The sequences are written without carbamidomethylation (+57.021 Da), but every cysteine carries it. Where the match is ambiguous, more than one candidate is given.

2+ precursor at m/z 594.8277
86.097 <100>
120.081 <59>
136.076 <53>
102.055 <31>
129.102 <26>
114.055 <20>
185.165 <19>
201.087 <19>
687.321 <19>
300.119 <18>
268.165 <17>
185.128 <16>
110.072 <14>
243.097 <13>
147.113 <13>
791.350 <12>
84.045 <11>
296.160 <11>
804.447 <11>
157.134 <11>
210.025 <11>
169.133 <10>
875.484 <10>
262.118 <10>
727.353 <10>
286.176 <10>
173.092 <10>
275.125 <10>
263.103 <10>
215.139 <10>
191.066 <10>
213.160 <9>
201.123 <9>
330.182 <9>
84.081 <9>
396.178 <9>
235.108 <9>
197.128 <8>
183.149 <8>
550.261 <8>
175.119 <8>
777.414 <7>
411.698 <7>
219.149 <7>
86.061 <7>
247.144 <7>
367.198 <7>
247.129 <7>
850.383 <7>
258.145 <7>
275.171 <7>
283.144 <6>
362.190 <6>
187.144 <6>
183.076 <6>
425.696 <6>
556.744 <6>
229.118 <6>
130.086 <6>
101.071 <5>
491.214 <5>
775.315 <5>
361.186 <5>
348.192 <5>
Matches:
- EAIASTLLDQK, high, 99%
Modified residues: none
Elemental formula: C51H89N13O19
Theoretical neutral mass: 1187.6398 Da
Mass error: +0.9 ppm
Bonds covered: 5 of 10
Protein: Aminopeptidase (PLOB_00022238, A0ABN8NND9)
Measured neutral mass: 1187.641 Da
What each peak is:
  84.045 immonium E-H2O
  84.081 immonium K-NH3
  86.097 immonium L/I
  101.071 immonium Q
  102.055 a1
  129.102 y1-H2O
  130.086 y1-NH3
  147.113 y1
  173.092 a2
  183.076 b2-H2O
  201.087 b2
  258.145 y2-NH3
  275.171 y2
  286.176 a3
  296.160 b3-H2O
  367.198 b4-H2O
  804.447 y7
  875.484 y8

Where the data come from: The biological source of the sample is Porites lobata. Coral host S9 fraction in 6 M urea, centrifuged to remove zooxanthellae; reduced, alkylated, trypsin-digested; nanoLC C18 (5-35% acetonitrile, 90 min) on Q Exactive, top-20 DDA, triplicate injections, QC every 5th injection. The sample: material: coral fragment; extract: host S9 post-mitochondrial protein fraction, tryptic digest. Protein cleavage by trypsin. Fragmentation was carried out by HCD, with Q Exactive as the instrument.